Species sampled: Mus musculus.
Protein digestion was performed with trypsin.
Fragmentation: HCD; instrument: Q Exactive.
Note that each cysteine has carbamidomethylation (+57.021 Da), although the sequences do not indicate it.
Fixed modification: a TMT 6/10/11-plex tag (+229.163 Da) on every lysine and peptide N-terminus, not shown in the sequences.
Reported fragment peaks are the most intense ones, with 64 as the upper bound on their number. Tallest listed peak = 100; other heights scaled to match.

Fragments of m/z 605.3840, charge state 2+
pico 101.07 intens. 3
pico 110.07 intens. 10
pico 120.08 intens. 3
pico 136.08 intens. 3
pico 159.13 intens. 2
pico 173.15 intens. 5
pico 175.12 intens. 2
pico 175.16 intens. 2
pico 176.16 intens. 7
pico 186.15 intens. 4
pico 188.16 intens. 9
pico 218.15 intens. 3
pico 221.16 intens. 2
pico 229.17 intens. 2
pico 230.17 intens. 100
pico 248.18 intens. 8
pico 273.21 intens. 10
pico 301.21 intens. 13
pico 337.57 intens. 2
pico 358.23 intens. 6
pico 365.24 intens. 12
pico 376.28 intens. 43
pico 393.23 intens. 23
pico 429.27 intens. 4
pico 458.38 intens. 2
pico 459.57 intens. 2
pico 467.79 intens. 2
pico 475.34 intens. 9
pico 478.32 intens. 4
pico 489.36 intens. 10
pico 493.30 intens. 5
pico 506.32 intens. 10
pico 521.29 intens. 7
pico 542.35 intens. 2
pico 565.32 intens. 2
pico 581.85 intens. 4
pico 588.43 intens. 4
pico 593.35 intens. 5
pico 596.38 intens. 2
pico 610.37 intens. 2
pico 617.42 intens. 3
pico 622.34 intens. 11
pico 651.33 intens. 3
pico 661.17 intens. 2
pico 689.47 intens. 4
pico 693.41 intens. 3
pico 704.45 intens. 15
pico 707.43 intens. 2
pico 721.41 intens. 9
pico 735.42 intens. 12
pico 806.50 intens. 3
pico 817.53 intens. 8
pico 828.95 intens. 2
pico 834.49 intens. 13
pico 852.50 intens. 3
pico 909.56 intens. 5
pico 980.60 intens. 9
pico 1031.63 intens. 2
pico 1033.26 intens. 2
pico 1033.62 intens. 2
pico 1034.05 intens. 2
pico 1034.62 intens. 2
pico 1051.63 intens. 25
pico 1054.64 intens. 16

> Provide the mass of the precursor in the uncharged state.
1208.753 Da, i.e. (m/z − 1.00728) × 2.

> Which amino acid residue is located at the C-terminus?
Lysine [K].

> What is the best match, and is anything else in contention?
{"AYGTIVK": "strong"}

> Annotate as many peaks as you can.
136.08 = Imm-Y; 230.17 = whole tag; 273.21 = a1; 301.21 = b1; 365.24 = y5-NH3 2+; 376.28 = y1; 475.34 = y2; 493.30 = a3; 521.29 = b3; 588.43 = y3; 596.38 = precursor-H2O 2+; 622.34 = b4; 689.47 = y4; 707.43 = a5; 735.42 = b5; 806.50 = a6; 834.49 = b6; 909.56 = y6